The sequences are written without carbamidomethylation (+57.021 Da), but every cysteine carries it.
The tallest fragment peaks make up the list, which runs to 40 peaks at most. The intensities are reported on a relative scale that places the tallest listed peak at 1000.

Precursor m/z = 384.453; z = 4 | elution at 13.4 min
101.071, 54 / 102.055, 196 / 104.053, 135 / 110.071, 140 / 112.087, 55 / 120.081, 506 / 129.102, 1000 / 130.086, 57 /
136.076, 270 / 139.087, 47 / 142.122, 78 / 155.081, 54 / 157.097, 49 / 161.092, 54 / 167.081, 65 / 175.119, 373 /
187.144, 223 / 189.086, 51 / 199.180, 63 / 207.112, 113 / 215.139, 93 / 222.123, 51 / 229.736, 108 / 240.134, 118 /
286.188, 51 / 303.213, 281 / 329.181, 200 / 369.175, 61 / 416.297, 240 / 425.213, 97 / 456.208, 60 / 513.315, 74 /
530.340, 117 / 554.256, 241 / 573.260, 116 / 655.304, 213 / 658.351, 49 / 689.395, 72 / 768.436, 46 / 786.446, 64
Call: TLNMTTSPEEKRK (good)
Mods: none | Chemical formula: C63H111N19O23S | Theoretical neutral mass: 1533.7821 Da | Matched intensity: 42% | Bond coverage: 5 of 12 | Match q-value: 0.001 | Source protein: GMP synthase [glutamine-hydrolyzing] (GMPS, P49915) | Measured neutral mass: 1533.783 Da | Residues whose order the peaks leave open: T1-L2, M4-S7, E9-K11, R12-K13
Fragment assignments: E immonium at 102.055; M immonium at 104.053; R-NH3 immonium at 112.087; y1-H2O at 129.102; y1-NH3 at 130.086; a2 at 187.144; b2 at 215.139; y2-NH3 at 286.188; y2 at 303.213; b3 at 329.181; y5 at 689.395; y6-H2O at 768.436; y6 at 786.446

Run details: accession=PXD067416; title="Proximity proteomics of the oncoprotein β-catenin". The sample analysed here came from Homo sapiens. Cleaved with trypsin. These are HCD spectra acquired on LTQ Orbitrap Velos.